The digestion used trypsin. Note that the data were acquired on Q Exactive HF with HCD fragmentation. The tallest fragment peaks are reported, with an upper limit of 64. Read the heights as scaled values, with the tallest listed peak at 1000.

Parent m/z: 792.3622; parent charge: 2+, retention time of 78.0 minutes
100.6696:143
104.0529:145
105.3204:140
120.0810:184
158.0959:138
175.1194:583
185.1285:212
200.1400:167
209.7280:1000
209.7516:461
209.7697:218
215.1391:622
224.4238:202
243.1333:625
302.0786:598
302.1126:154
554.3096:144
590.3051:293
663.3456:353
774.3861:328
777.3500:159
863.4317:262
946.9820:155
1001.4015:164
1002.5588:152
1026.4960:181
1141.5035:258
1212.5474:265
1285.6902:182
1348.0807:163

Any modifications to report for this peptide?
Yes. Present: carbamidomethylation on C7 and carbamidomethylation on C10.

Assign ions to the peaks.
175.1194 is y1 | 215.1391 is a2 | 243.1333 is b2 | 590.3051 is y5 | 863.4317 is y7 | 1026.4960 is y8 | 1141.5035 is y9 | 1212.5474 is y10

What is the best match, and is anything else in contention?
ELEADYC(+57.02)IVC(+57.02)VGR (0.99)